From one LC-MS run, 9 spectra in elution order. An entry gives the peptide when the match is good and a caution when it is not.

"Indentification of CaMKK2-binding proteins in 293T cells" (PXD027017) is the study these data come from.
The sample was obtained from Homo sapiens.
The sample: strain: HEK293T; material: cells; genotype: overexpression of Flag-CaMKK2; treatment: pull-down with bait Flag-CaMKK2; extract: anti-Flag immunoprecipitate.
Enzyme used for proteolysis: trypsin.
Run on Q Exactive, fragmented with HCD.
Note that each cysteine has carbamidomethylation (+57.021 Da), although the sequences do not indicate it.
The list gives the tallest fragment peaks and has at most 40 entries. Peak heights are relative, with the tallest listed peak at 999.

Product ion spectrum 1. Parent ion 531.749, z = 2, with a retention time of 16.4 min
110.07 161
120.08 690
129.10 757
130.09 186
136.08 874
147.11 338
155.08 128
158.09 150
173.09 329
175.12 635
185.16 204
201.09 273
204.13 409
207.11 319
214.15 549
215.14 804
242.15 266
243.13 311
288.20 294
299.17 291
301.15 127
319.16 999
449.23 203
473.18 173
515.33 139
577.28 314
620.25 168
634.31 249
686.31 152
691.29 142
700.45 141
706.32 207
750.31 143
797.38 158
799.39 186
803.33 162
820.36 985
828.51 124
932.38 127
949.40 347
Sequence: LENECEIR [99%]
Modified residues: only the fixed ones
Molecular formula: C42H71N13O17S
Peak annotations:
110.07 161 ?
120.08 690 ?
129.10 757 ?
130.09 186 ?
136.08 874 ?
147.11 338 ?
155.08 128 ?
158.09 150 y1-NH3
173.09 329 ?
175.12 635 y1
185.16 204 ?
201.09 273 ?
204.13 409 ?
207.11 319 ?
214.15 549 ?
215.14 804 a2
242.15 266 ?
243.13 311 b2
288.20 294 y2
299.17 291 ?
301.15 127 ?
319.16 999 ?
449.23 203 ?
473.18 173 ?
515.33 139 ?
577.28 314 y4
620.25 168 ?
634.31 249 ?
686.31 152 ?
691.29 142 ?
700.45 141 ?
706.32 207 y5
750.31 143 ?
797.38 158 ?
799.39 186 ?
803.33 162 y6-NH3
820.36 985 y6
828.51 124 ?
932.38 127 y7-NH3
949.40 347 y7

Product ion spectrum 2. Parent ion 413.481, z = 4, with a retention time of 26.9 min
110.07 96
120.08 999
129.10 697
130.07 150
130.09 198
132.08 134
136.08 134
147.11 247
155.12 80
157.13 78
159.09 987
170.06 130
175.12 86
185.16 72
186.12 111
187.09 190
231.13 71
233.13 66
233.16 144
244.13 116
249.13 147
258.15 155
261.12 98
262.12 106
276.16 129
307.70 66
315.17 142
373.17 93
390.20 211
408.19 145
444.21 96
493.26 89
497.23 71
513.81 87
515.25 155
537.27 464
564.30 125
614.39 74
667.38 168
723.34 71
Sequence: KHLSGEFGKPYFIK [60%]
Peak annotations:
110.07 96 Imm-H
120.08 999 Imm-F
129.10 697 y1-H2O
130.07 150 ?
130.09 198 y1-NH3
132.08 134 ?
136.08 134 Imm-Y
147.11 247 y1
155.12 80 ?
157.13 78 ?
159.09 987 ?
170.06 130 ?
175.12 86 ?
185.16 72 ?
186.12 111 ?
187.09 190 ?
231.13 71 ?
233.13 66 ?
233.16 144 ?
244.13 116 ?
249.13 147 b2-NH3
258.15 155 int(LSG)
261.12 98 ?
262.12 106 ?
276.16 129 ?
307.70 66 ?
315.17 142 ?
373.17 93 ?
390.20 211 ?
408.19 145 int(PYF)
444.21 96 ?
493.26 89 ?
497.23 71 ?
513.81 87 ?
515.25 155 ?
537.27 464 ?
564.30 125 ?
614.39 74 ?
667.38 168 y5
723.34 71 ?
Looks chimeric with: KDAEAWFNEK (3+), giving b2 244.13, y2 276.16, b3 315.17, y3 390.20, b4 444.21, b5 515.25, y4 537.27, y5 723.34

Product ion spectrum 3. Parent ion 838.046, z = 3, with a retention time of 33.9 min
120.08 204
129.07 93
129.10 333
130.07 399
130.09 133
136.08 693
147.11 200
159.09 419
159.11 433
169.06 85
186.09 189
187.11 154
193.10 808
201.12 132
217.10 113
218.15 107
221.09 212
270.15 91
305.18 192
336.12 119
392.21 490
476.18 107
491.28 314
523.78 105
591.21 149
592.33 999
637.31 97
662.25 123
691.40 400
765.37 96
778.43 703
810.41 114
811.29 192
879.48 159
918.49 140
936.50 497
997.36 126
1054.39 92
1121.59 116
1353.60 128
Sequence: no reliable match

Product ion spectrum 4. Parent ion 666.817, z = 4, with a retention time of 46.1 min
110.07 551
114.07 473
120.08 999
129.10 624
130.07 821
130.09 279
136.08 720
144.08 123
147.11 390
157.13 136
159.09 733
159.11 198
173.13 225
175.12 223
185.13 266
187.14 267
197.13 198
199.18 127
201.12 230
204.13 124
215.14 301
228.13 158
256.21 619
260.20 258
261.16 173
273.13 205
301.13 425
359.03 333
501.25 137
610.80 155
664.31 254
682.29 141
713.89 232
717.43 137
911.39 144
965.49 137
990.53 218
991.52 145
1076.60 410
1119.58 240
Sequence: HYTVYPPPHQVFTWTQM[Oxidation]CDIK [90%]
Modified residues: oxidation on M17
Molecular formula: C123H174N30O33S2
Peak annotations:
110.07 551 Imm-H
114.07 473 ?
120.08 999 Imm-F
129.10 624 y1-H2O
130.07 821 ?
130.09 279 y1-NH3
136.08 720 Imm-Y
144.08 123 ?
147.11 390 y1
157.13 136 ?
159.09 733 Imm-W
159.11 198 ?
173.13 225 int(TV-CO)
175.12 223 ?
185.13 266 ?
187.14 267 ?
197.13 198 ?
199.18 127 ?
201.12 230 int(TV)
204.13 124 ?
215.14 301 ?
228.13 158 int(QV)
256.21 619 ?
260.20 258 y2
261.16 173 ?
273.13 205 a2
301.13 425 b2
359.03 333 ?
501.25 137 b4
610.80 155 b10++
664.31 254 b5
682.29 141 y5
713.89 232 ?
717.43 137 ?
911.39 144 y7
965.49 137 ?
990.53 218 ?
991.52 145 ?
1076.60 410 ?
1119.58 240 ?

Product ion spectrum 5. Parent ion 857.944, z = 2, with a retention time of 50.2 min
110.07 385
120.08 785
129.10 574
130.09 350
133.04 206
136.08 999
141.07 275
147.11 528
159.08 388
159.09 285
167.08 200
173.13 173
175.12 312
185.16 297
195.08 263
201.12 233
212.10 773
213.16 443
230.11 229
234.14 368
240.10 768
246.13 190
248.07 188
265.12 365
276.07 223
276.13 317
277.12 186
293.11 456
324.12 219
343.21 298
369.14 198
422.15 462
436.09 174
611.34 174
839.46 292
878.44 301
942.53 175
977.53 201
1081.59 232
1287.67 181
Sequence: none found

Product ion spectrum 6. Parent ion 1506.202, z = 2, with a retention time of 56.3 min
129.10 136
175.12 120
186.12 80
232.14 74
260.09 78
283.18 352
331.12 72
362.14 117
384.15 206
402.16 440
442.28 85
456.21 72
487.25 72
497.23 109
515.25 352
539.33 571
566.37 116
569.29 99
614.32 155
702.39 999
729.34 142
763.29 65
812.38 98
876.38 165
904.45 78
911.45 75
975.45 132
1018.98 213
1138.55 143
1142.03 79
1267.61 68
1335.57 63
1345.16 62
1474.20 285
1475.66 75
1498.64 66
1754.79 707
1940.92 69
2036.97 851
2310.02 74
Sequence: SGDAAIVDM[Oxidation]VPGKPMCVESFSDYPPLGR [99%]
Modified residues: oxidation on M9
Molecular formula: C130H203N33O43S3
Peak annotations:
129.10 136 ?
175.12 120 y1
186.12 80 int(GK)
232.14 74 y2
260.09 78 b3
283.18 352 int(PGK)
331.12 72 b4
362.14 117 int(VDM[Oxidation])
384.15 206 b5-H2O
402.16 440 b5
442.28 85 y4
456.21 72 ?
487.25 72 a6
497.23 109 b6-H2O
515.25 352 b6
539.33 571 y5
566.37 116 ?
569.29 99 ?
614.32 155 b7
702.39 999 y6
729.34 142 b8
763.29 65 ?
812.38 98 b9-CH4SO
876.38 165 b9
904.45 78 y8
911.45 75 ?
975.45 132 b10
1018.98 213 y18++
1138.55 143 y10
1142.03 79 y20++
1267.61 68 y11
1335.57 63 ?
1345.16 62 ?
1474.20 285 prec-CH4SO++
1475.66 75 ?
1498.64 66 ?
1754.79 707 y15
1940.92 69 ?
2036.97 851 y18
2310.02 74 b22

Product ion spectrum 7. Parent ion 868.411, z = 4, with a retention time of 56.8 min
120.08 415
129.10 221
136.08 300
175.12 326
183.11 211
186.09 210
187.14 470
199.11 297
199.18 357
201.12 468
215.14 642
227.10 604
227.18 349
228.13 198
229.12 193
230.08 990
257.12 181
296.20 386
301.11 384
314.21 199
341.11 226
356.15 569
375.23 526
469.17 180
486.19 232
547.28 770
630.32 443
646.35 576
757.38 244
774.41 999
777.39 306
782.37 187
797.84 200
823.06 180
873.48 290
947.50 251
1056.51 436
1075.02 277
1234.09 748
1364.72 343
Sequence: none found

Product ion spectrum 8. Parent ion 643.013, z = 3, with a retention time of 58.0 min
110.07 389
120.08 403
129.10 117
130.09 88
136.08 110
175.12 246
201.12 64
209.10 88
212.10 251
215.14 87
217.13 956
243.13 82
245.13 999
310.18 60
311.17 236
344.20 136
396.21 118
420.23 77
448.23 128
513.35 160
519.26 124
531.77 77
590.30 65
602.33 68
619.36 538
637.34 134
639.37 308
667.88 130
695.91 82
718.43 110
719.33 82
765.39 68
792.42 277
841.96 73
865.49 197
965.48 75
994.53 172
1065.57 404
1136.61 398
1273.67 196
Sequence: not identified

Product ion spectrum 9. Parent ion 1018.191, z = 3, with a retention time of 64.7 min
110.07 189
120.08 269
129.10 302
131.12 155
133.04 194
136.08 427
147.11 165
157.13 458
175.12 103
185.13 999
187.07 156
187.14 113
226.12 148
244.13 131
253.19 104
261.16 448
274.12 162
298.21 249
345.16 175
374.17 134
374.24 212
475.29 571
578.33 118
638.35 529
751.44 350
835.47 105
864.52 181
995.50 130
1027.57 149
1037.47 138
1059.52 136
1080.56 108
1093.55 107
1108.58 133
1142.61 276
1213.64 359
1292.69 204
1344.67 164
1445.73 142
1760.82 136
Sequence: LALCGTVLDHLVGEETMADYLLYTLNK [90%]
Modified residues: only the fixed ones
Molecular formula: C136H218N32O43S2
Peak annotations:
110.07 189 Imm-H
120.08 269 ?
129.10 302 y1-H2O
131.12 155 ?
133.04 194 Imm-C(cam)
136.08 427 Imm-Y
147.11 165 y1
157.13 458 a2
175.12 103 ?
185.13 999 b2
187.07 156 int(GE)
187.14 113 ?
226.12 148 ?
244.13 131 y2-NH3
253.19 104 ?
261.16 448 y2
274.12 162 int(LC)
298.21 249 b3
345.16 175 int(ALC)
374.17 134 ?
374.24 212 y3
475.29 571 y4
578.33 118 ?
638.35 529 y5
751.44 350 y6
835.47 105 ?
864.52 181 y7
995.50 130 ?
1027.57 149 y8
1037.47 138 ?
1059.52 136 ?
1080.56 108 b10
1093.55 107 ?
1108.58 133 ?
1142.61 276 y9
1213.64 359 y10
1292.69 204 b12
1344.67 164 y11
1445.73 142 y12
1760.82 136 y15